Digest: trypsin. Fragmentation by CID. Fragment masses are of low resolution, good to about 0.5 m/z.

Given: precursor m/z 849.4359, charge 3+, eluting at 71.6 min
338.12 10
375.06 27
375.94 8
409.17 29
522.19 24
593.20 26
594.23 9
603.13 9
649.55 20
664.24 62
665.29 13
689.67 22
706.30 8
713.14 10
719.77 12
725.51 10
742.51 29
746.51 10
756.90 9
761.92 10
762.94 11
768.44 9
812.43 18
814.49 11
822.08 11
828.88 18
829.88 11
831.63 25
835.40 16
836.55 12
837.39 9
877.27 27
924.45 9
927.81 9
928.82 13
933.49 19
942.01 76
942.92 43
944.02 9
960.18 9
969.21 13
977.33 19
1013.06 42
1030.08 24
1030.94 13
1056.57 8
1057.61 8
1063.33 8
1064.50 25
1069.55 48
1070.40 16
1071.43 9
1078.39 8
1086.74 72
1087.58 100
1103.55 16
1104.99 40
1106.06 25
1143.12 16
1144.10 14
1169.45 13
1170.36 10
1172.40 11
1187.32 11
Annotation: {"y2 +YR": 338.12, "y3 +A": 409.17, "y4 +I": 522.19, "y5 +A": 593.20, "y6 +A": 664.24, "y8 +NV": 877.27, "y9 +W": 1063.33, "y16^2": 927.81, "y19^2 +PGY": 1086.74, "y20^2 +L": 1143.12, "b3 +NFL": 375.06, "b10": 1169.45, "b13^2 +QGE": 742.51, "b14^2 +W": 835.40, "b16^2 +NV": 942.01, "b17^2 +A": 977.33, "b18^2 +A": 1013.06, "b19^2 +I": 1069.55, "b20^2 +A": 1104.99, "b3 M+1": 375.94, "y5 M+1": 594.23, "y6 M+1": 665.29, "b10 M+1": 1170.36}
Candidate: NFLPGYHQVIQGEWNVAAIAYR 0.99
Modifications: none
Cleavages seen: 11 of 21
Precursor neutral mass: 2545.286 Da
Residues whose order the peaks leave open: N1-F2, P4-Y6, H7-I10, Q11-E13, N15-V16, Y21-R22